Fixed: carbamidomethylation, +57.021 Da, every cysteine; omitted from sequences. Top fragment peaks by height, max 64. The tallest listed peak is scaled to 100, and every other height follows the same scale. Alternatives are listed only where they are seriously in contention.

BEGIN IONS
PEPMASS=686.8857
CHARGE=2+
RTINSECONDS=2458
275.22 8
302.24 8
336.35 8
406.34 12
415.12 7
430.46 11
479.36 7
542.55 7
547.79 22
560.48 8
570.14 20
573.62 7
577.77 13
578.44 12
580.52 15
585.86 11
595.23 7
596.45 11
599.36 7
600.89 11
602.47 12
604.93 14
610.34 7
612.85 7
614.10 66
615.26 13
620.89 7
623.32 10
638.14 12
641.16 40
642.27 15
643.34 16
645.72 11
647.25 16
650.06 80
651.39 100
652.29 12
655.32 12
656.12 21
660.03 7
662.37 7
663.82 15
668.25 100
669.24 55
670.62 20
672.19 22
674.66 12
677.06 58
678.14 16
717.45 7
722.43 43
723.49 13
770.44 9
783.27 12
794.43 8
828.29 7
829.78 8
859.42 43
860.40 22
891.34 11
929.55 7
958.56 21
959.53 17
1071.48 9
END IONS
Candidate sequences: {"TAEIVHAATANLR[Label:13C(6)]": 0.99}
Calculated mass: 1371.7566 Da
Intensity explained: 26%
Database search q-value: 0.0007
Residues the ladder does not order: T1-A2, A8-T9, A10-R13
Assignments: 479.36 y4, 651.39 y6, 722.43 y7, 859.42 y8, 430.46 y8^2+, 958.56 y9, 600.89 y11^2+, 302.24 b3, 415.12 b4, 623.32 a6, 652.29 y6 isotope, 723.49 y7 isotope, 860.40 y8 isotope, 959.53 y9 isotope

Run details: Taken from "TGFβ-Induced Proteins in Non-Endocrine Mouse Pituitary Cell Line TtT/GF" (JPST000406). Origin (species): Mus musculus. The study asks which proteins are induced by TGFβ in the mouse pituitary cell line TtT/GF, which has folliculostellate and pericyte-like properties. SILAC was used: vehicle-treated cells in light medium were mixed with heavy-labelled cells treated with TGFβ or with the TGFβ receptor I inhibitor SB431542, in three experiments, with fractionated samples measured twice. Experimental condition: strain: TtT/GF; material: cultured cells; silac mix: vehicle (light) and SB431542 TGFβ receptor I inhibitor (heavy); fraction: fraction 14. The sample was digested using trypsin. For these measurements the instrument was LTQ Orbitrap. Fragment m/z values are accurate only to about 0.5.